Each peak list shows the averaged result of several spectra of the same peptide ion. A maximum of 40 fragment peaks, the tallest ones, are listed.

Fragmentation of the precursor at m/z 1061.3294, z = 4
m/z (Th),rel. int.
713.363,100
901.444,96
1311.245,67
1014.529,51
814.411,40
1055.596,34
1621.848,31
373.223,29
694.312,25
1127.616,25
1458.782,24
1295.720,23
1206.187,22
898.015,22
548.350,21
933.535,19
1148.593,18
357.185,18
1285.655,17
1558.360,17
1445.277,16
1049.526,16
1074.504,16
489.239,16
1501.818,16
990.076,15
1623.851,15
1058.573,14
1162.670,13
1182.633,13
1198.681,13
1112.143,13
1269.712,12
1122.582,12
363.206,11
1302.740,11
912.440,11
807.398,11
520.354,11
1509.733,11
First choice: Q[Gln->pyro-Glu]LLPIYDKPMIYYPLSTLMLAGIRDILIISTPQDTPR 99%
Modified residues: cyclisation to pyroglutamate on Q1 | Elemental formula: C197H317N45O54S2 | Matched intensity: 81% | Order not shown by the fragments: Q1-I5, Y6-M10, P14-L15, G22-D25, P32-D34, T35-R37
Peak identities: 357.185 -> y6^2+ | 373.223 -> y3 | 489.239 -> int(PIYD) | 520.354 -> a5 | 548.350 -> b5 | 713.363 -> y6 | 814.411 -> y7 | 898.015 -> y16^2+ | 901.444 -> y8 | 933.535 -> y17^2+ | 990.076 -> y18^2+ | 1014.529 -> y9 | 1055.596 -> y19^2+ | 1058.573 -> b18-NH3^2+ | 1112.143 -> y20^2+ | 1127.616 -> y10 | 1162.670 -> y21^2+ | 1182.633 -> b10 | 1206.187 -> y22^2+ | 1295.720 -> b11 | 1302.740 -> y24-NH3^2+ | 1311.245 -> y24^2+ | 1445.277 -> b25^2+ | 1458.782 -> b12 | 1501.818 -> b26^2+ | 1558.360 -> b27^2+ | 1621.848 -> b13

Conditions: The sample under study is from Escherichia coli. Fragmentation | HCD.